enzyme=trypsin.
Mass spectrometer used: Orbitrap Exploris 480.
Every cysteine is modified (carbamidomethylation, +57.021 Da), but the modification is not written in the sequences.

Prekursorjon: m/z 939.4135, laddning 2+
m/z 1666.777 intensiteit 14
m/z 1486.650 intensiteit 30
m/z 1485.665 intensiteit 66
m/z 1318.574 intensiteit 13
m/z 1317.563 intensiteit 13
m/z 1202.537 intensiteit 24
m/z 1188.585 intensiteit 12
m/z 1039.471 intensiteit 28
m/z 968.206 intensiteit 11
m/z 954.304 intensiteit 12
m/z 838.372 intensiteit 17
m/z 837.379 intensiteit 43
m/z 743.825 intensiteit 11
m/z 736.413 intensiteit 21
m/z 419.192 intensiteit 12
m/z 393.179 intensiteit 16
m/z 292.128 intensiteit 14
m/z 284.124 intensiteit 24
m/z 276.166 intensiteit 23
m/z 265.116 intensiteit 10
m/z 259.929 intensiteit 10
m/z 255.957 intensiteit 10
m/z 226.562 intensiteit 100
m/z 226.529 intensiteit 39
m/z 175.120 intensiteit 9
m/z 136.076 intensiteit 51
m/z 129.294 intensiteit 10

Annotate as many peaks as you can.
175.120  y1 +R
276.166  y2 +T
837.379  y7
1039.471  y9 +TT
1202.537  y10 +Y
1317.563  y11 +D
1485.665  y13 +PA
292.128  b3 +AGY
393.179  b4 +T
284.124  internal PAD
419.192  internal GYTP
136.076  immonium Y
1318.574  y11 13C

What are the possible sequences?
AGYTPADYTTPADYDTR - 99%

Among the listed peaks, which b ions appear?
b3 and b4.

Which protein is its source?
Glutathione synthetase (FOMPIDRAFT_1062658, S8F109, Fomitopsis schrenkii), residues 295 to 311.